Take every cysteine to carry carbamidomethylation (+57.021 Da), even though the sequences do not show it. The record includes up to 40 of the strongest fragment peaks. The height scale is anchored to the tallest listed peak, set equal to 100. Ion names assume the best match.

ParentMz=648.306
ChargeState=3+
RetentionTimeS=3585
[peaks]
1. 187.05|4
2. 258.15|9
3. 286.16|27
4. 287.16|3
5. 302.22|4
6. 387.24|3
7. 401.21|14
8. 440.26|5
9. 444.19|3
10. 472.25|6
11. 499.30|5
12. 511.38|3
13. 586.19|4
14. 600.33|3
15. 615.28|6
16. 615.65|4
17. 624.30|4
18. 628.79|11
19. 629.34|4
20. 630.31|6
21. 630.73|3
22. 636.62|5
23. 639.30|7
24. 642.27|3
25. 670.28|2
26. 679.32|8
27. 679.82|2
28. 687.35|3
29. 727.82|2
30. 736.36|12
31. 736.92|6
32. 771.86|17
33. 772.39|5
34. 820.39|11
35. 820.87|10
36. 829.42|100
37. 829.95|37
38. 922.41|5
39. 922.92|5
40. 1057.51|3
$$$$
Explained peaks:
258.15	a2
286.16	b2
401.21	b3
440.26	y4
472.25	b4
511.38	y5
586.19	b5
600.33	y11 2+
624.30	y6
628.79	y12 2+
679.32	y13 2+
687.35	b6
736.36	y14 2+
771.86	y15 2+ or b15-H2O 2+
820.39	y16-H2O 2+
829.42	y16 2+
922.41	y17 2+
Hits:
- VWDANTGTCSQVLAGHAR (prob. 99%)
Modifications: only the fixed ones
Molecular formula: C81H127N27O27S
Theoretical neutral mass: 1941.9115 Da
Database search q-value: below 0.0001
Protein: Guanine nucleotide-binding protein subunit beta-like protein (AB1Y20_014234, A0AB34ID48)
Residues: 151-168
Species: Prymnesium parvum
Observed mass: 1941.896 Da

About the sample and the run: The sample comes from Prymnesium parvum. Conditions of this sample: strain: 12B1; material: lyophilized cell pellet; extract: tryptic peptides (urea/SDS lysate). Proteins were subjected to digestion with trypsin. Spectra were recorded on Orbitrap Fusion using CID fragmentation. Fragment m/z values are accurate only to about 0.5.